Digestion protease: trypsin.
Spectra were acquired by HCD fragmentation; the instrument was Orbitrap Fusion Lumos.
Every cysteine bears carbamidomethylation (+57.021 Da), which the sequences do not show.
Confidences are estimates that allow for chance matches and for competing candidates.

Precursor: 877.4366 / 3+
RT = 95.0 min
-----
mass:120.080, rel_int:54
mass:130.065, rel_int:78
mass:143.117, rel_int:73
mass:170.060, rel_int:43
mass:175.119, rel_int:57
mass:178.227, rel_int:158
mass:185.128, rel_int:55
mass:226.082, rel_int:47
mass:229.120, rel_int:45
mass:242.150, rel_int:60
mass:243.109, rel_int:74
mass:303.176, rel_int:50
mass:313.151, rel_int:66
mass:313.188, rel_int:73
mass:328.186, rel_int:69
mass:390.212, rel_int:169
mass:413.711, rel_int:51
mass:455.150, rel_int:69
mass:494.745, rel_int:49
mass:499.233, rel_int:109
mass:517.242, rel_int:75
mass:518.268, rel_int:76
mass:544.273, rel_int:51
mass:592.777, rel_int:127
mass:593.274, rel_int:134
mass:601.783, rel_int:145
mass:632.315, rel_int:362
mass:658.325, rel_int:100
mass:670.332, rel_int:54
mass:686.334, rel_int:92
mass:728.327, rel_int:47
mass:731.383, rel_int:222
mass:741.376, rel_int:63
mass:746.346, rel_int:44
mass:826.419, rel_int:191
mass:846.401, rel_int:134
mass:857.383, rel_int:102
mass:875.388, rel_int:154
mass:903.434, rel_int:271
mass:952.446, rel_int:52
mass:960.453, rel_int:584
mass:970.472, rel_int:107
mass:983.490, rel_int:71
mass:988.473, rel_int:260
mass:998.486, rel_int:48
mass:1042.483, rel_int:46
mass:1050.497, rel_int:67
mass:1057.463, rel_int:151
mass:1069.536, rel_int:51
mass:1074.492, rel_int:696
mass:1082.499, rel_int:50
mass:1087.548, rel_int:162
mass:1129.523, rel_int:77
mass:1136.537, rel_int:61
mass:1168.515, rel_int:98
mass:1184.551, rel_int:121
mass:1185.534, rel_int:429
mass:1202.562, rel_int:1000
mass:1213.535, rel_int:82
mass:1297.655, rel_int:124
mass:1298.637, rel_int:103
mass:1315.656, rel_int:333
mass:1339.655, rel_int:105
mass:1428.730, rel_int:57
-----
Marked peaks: y1 +R (175.119) | y2 +Q (303.176) | y3 +S (390.212) | y4 +Q (518.268) | y5 +N (632.315) | y6 +V (731.383) | y7 +D (846.401) | y8 +G (903.434) | y9 +G (960.453) | y10 +N (1074.492) | y11^2+ +Q (601.783) | y12^2+ +I (658.325) | b5 (517.242) | b7 +TQ (746.346) | b8 +E (875.388) | b9 +I (988.473) | b10 +V (1087.548) | b11 +D (1202.562) | b12 +L (1315.656) | b13 +I (1428.730) | y10-17 (1057.463) | y11-18^2+ (592.777) | y11-17^2+ (593.274) | y18-17^2+ (998.486) | b4-18 (313.151) | b5-18 (499.233) | b7-18 (728.327) | b8-18 (857.383) | b9-18 (970.472) | b10-18 (1069.536) | b11-18 (1184.551) | b11-17 (1185.534) | b12-18 (1297.655) | b12-17 (1298.637) | DL internal (229.120) | IQ internal (242.150) | QN internal (243.109) | IVD internal (328.186)
Interpretation: AGTTWTQEIVDLIQNGGDVNQSQR
How sure: very strong
Lower-ranked matches: none
Precursor mass error: +5.6 ppm | Matched intensity: 78% | Neutral mass: 2629.288 Da